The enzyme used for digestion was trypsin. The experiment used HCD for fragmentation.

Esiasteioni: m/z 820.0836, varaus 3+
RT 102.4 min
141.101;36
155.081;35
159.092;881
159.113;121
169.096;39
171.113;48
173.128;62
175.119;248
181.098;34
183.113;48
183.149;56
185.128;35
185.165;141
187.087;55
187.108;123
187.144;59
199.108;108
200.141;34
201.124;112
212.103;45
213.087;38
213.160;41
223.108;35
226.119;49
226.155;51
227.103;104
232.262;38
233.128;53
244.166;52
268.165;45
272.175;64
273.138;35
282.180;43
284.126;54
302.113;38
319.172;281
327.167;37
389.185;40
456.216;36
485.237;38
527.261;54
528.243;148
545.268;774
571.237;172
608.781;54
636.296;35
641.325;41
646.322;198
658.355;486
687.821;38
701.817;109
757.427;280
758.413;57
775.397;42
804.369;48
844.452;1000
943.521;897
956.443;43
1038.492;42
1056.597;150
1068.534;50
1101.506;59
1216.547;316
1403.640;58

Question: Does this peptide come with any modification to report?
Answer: None.

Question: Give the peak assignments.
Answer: y1+ +R (175.119), y3+ +GS (319.172), y6+ +LPE (658.355), y7+ +V (757.427), y8+ +S (844.452), y9+ +V (943.521), y10+ +L (1056.597), b5+ (545.268), b5++ (273.138), b6+ +T (646.322), b10+ (1101.506), b11+ +D (1216.547), b11++ (608.781), b12++ +W (701.817), y6-NH3+ (641.325), b5-H2O+ (527.261), b5-NH3+ (528.243), internal-VS-CO (159.113), internal-VS-H2O (169.096), internal-GL (171.113), internal-TP-H2O (181.098), internal-LV-CO (185.165), internal-VS (187.108), internal-TP (199.108), internal-LV (213.160), internal-PE (227.103), internal-PEG (284.126), internal-DW (302.113), internal-PTQ (327.167), internal-PTQED (571.237), Imm-W (159.092)

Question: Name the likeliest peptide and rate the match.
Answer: MGLKDTPTQEDWLVSVLPEGSR, 99%

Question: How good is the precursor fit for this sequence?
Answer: Theoretical m/z = 820.0809, thus error = +3.2 ppm.

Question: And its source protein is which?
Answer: Xaa-Pro aminopeptidase 1 (XPNPEP1, F6VSD4), residues 138 to 159.

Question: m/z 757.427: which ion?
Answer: m/z 757.427 corresponds to y7+, i.e. the last 7 residues (VLPEGSR), charge 1+.

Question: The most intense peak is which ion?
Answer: m/z: 844.452 | Ion: y8+ | Description: the last 8 residues (SVLPEGSR), charge 1+